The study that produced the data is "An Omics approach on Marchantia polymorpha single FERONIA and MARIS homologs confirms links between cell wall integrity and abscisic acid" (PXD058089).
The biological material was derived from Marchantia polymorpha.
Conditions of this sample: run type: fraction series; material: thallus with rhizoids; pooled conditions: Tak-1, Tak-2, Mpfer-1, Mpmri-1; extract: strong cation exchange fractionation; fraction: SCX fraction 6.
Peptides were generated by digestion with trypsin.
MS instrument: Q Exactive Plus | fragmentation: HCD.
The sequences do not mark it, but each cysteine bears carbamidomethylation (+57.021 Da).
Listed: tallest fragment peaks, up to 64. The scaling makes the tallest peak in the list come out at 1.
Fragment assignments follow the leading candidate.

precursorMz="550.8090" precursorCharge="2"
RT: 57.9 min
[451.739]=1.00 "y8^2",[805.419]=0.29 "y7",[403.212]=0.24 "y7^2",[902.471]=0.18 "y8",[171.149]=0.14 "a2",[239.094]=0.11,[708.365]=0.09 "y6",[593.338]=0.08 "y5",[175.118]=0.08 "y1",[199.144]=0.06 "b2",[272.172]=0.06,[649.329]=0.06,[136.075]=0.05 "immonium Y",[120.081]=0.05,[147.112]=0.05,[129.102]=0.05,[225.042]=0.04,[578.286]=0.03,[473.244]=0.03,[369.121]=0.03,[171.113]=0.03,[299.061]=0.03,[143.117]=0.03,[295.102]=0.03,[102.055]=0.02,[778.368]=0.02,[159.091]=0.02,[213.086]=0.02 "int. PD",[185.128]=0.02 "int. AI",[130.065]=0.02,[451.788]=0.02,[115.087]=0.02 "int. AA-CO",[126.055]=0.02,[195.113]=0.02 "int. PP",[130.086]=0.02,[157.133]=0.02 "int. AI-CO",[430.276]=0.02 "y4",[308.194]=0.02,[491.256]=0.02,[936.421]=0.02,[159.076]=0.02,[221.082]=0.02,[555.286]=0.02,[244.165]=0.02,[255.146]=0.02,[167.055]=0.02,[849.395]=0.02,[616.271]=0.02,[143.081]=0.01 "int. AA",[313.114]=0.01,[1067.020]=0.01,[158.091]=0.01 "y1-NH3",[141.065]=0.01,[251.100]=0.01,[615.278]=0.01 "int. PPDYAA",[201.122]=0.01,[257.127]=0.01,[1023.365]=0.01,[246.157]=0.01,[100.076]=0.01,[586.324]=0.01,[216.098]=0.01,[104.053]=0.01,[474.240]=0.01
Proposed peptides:
#1 VVPPDYAAIR | very strong
Precursor error: +0.8 ppm; Bond coverage: 6 of 9; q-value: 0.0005; Protein: FYVE-type domain-containing protein (AXG93_4225s1140, A0A176WT87); Protein's organism: Marchantia polymorpha